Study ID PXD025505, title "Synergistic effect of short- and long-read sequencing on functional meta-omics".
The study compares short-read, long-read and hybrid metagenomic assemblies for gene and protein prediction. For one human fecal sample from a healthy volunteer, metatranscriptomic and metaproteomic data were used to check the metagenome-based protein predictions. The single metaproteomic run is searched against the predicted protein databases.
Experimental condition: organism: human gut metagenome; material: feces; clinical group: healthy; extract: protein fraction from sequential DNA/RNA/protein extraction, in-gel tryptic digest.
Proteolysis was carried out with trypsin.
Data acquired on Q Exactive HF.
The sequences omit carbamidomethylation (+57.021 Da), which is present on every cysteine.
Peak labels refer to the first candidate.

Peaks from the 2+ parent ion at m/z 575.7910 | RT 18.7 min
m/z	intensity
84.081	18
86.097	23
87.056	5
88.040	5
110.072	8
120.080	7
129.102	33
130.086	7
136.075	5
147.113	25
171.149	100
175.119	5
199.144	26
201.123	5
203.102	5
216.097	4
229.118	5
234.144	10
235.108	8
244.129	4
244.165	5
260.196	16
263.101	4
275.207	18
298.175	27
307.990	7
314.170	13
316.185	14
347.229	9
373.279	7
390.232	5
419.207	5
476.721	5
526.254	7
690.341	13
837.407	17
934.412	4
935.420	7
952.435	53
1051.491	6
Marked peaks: y1+ +K (147.113), y2+ +K (275.207), y3+ +D (390.232), y6+ +NGE (690.341), y7+ +F (837.407), y7++ (419.207), y8+ +D (952.435), y8++ (476.721), y9++ +V (526.254), b2+ +VV (199.144), b3+ +D (314.170), y1-H2O+ (129.102), y1-NH3+ (130.086), a2+ (171.149), int. DF-CO (235.108), int. DK (244.129), int. DF (263.101), K-NH3 immonium (84.081), N immonium (87.056), D immonium (88.040), F immonium (120.080)
Proposed sequence: VVDFNGEDKK (0.99)
Molecular formula: C50H79N13O18
Monoisotopic mass: 1149.5666 Da
Explained intensity: 69%
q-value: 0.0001
Measured neutral mass: 1149.567 Da
Stretches of unproven order: N5-E7